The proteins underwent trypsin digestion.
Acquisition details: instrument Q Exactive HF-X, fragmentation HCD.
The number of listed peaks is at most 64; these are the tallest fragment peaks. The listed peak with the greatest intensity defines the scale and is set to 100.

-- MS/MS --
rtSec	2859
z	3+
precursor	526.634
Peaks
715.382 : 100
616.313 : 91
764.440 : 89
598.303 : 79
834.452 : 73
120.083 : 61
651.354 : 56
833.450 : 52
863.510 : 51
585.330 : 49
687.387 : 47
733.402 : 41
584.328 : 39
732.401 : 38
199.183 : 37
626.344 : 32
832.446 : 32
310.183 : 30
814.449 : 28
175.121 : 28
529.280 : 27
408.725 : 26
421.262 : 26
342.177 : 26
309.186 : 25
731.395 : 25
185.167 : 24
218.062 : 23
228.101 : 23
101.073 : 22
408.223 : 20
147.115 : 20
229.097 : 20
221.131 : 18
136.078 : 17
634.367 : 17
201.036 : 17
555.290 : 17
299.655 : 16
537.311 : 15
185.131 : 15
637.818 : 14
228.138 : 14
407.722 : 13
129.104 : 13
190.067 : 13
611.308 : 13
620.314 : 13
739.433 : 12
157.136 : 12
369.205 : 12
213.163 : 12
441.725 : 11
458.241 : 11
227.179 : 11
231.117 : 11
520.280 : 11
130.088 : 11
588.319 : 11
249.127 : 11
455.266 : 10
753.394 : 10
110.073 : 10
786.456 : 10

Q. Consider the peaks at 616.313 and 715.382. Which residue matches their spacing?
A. A residue mass of 99.068, that of valine (V), matches the observed gap of 99.069.

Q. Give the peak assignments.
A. 147.12 = y1 | 310.18 = y2 | 537.31 = y4 | 651.35 = y5 | 764.44 = y6 | 863.51 = y7 | 458.24 = b4 | 529.28 = b5 | 616.31 = b6 | 715.38 = b7 | 814.45 = b8 | 129.10 = y1-18 | 130.09 = y1-17 | 520.28 = y4-17 | 598.30 = b6-18 | 299.66 = b6-18(2+) | 455.27 = b9-18(2+) | 626.34 = b12-17(2+) | 588.32 = a6 | 687.39 = a7 | 786.46 = a8 | 136.08 = Imm-Y

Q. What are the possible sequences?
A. RDVSASVVLNNLYK
Assignment confidence: very strong

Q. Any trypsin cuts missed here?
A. missed=1; after R1.

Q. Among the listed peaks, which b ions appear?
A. b4, b5, b6, b7 and b8.